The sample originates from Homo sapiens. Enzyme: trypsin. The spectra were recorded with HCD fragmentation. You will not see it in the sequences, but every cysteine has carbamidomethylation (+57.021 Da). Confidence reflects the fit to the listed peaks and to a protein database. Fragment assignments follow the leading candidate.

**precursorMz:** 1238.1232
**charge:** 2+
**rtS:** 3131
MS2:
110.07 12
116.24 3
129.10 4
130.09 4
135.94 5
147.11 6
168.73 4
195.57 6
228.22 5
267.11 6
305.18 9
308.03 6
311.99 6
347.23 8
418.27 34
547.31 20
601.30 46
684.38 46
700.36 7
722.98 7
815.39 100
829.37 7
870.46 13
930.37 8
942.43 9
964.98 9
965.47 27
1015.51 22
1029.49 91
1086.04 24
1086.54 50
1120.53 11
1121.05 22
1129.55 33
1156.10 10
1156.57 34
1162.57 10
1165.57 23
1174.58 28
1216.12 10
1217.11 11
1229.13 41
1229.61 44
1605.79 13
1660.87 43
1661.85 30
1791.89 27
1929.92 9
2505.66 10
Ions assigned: imm H (110.07), y1-H2O+ (129.10), y1-NH3+ (130.09), y1+ (147.11), int(HQ(deam)) (267.11), y3+ (305.18), y4+ (418.27), y5+ (547.31), b5+ (601.30), y6+ (684.38), b6+ (700.36), b7+ (815.39), y8+ (870.46), b17++ (964.98), b9+ (1015.51), b18++ (1029.49), b19++ (1086.04), b19++ isotope (1086.54), b20-H2O++ (1120.53), b20-NH3++ (1121.05), b20++ (1129.55), b21-NH3++ (1156.57), b10+ (1162.57), prec-H2O++ (1229.13), prec-NH3++ (1229.61), b14+ (1605.79), y15+ (1660.87), b16+ (1791.89)
Interpretation: TDRLDVDSLFSNIESVHQ(deam)ISAK - firm
Chemical formula: C106H171N29O39; Precursor error: +1.2 ppm; Share of listed intensity explained: 77%; Bonds covered: 12 of 21; From protein: Rho guanine nucleotide exchange factor 38 (ARHGEF38, Q9NXL2); Location: 129-150; Measured neutral mass: 2474.232 Da